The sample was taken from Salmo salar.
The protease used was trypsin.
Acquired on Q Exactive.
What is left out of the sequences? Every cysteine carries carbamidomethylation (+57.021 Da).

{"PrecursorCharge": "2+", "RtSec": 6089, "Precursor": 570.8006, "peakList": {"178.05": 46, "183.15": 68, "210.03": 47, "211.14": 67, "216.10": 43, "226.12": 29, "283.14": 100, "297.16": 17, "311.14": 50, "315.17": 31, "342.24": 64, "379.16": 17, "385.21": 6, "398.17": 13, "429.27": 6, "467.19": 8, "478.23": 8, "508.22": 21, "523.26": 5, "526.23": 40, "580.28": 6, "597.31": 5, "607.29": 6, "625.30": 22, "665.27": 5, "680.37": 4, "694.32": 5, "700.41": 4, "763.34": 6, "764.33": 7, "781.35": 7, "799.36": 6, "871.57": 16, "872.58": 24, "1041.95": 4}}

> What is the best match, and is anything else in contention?
* FYSQVSSPLL	confident

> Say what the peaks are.
ion	m/z
y3	342.24
y4	429.27
b2	311.14
b3	398.17
b4	526.23
b5	625.30
b7	799.36
b4-H2O	508.22
b5-H2O	607.29
b6-H2O	694.32
b7-H2O	781.35
a2	283.14
int. PL-CO	183.15
int. PL	211.14
int. SQ	216.10
int. SQV-H2O	297.16
int. SQV	315.17
int. YSQ	379.16
int. SSPL	385.21
int. YSQV	478.23